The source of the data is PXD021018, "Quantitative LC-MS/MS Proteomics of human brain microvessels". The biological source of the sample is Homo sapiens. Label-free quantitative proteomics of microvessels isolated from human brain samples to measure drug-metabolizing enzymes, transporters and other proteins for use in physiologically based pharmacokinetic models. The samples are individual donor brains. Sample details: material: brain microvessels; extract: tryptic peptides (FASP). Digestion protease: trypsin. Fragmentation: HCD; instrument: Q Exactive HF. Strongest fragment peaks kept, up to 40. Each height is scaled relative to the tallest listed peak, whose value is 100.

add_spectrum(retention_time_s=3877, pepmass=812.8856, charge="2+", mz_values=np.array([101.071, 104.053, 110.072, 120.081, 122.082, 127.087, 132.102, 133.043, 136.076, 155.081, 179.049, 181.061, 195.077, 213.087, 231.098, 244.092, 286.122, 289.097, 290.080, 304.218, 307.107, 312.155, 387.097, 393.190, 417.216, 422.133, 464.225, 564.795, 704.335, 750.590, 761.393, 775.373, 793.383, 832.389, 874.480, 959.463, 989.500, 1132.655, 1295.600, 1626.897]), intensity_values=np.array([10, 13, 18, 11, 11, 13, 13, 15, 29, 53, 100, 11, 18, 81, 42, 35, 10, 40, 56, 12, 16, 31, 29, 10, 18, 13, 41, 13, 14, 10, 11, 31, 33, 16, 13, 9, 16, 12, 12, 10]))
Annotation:
| m/z | ion |
|---|---|
| 179.049 | y(1)+ +C(cam) |
| 307.107 | y(2)+ +Q |
| 422.133 | y(3)+ +D |
| 832.389 | y(7)+ |
| 1295.600 | y(12)+ |
| 231.098 | b(2)+ +ET |
| 793.383 | b(8)+ |
| 289.097 | y(2)-H2O+ |
| 290.080 | y(2)-NH3+ |
| 213.087 | b(2)-H2O+ |
| 312.155 | b(3)-H2O+ |
| 704.335 | b(7)-H2O+ |
| 775.373 | b(8)-H2O+ |
| 959.463 | b(10)-H2O+ |
| 244.092 | internal DQ |
| 393.190 | internal PASH |
| 464.225 | internal PASHA |
| 101.071 | immonium Q |
| 110.072 | immonium H |
| 133.043 | immonium C(cam) |
Peptide: ETVPASHAPSLLDQC(cam)
Confidence: highly likely, 90%
Modified residues: carbamidomethylation on C15
Formula: C68H109N19O25S
Explained intensity: 66%
Bond coverage: 6 of 14
Taxon: Homo sapiens
Measured neutral mass: 1623.757 Da
Stretches of unproven order: E1-T2, P4-A8, P9-L12